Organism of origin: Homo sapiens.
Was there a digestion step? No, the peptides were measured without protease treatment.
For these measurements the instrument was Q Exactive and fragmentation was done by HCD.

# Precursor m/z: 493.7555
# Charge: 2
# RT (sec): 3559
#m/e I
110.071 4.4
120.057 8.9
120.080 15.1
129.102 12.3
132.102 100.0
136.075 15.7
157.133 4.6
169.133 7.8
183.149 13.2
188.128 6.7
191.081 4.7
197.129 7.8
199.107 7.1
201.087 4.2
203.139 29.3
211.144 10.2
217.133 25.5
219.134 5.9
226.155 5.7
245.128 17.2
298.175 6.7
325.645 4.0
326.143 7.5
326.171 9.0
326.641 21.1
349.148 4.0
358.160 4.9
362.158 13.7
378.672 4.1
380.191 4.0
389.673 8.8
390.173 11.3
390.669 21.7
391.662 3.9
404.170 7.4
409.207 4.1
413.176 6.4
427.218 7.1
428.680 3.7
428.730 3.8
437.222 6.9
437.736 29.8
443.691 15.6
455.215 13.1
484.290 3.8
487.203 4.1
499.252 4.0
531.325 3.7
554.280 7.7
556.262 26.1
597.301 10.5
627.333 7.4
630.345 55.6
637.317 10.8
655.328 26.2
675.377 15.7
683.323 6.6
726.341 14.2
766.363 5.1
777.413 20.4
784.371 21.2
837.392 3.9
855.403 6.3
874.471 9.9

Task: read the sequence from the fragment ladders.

The precursor m/z of 493.7555 at charge 2+ translates to a neutral mass of 985.496 Da.

In the b series, reading runs from the N-terminus and begins at a proton (1.007):
b2 199.107: +198.100 = a gap that may be P + T (this step gives no order)
b3 298.175: +99.068 = V
b4 427.218: +129.043 = E
b5 556.262: +129.044 = E
b6 655.328: +99.066 = V
b7 784.371: +129.043 = E
b8 855.403: +71.032 = A
From the end of the b ladder to the whole peptide (MH+, less water): 113.09 = L/I

These singly charged ions give only part of the sequence: <198.100>VEEVEAL. Leu and Ile weigh the same, so both are written L.

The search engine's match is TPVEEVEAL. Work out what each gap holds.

TP weighs 198.100, for the gap of 198.100.
Total: 985.497 Da calculated, 985.496 Da from the precursor.

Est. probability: 99%
Interpreted peaks: 132.102 is y1 +L, 203.139 is y2 +A, 199.107 is b2 +TP, 298.175 is b3 +V, 427.218 is b4 +E, 556.262 is b5 +E, 655.328 is b6 +V, 784.371 is b7 +E, 855.403 is b8 +A, 409.207 is b4-H2O, 637.317 is b6-H2O, 766.363 is b7-H2O, 837.392 is b8-H2O, 627.333 is a6, 326.171 is internal PVE, 358.160 is internal VEE, 455.215 is internal PVEE, 487.203 is internal EEVE, 554.280 is internal PVEEV, 683.323 is internal PVEEVE